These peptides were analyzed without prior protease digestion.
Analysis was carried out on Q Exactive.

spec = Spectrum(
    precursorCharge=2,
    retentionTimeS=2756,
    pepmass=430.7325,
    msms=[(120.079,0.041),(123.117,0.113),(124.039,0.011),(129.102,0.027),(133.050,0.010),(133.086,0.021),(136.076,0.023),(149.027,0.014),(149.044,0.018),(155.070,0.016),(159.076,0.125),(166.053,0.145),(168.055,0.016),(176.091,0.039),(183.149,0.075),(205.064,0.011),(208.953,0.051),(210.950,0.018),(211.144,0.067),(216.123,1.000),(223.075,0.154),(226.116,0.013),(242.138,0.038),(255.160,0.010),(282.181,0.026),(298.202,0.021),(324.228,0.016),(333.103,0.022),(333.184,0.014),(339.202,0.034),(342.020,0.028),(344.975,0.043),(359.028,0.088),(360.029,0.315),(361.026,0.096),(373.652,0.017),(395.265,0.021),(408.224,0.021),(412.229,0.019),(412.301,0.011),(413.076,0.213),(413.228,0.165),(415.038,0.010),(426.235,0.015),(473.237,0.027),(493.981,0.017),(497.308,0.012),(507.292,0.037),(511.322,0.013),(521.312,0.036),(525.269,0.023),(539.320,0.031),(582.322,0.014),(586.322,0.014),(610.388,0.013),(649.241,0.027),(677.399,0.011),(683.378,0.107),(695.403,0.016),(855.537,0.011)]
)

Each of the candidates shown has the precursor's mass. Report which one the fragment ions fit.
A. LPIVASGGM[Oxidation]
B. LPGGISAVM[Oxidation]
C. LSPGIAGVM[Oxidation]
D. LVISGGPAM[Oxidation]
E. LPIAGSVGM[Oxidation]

E, i.e. LPIAGSVGM[Oxidation].

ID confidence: almost certain, 99%
Assigned peaks:
mz,ion
159.08,y2-CH4SO
166.05,y1
183.15,a2
205.06,y2-H2O
211.14,b2
223.08,y2
324.23,b3
395.27,b4
473.24,y6-CH4SO
511.32,a6
521.31,b6-H2O
539.32,b6
586.32,y7-CH4SO
677.40,b8-H2O
695.40,b8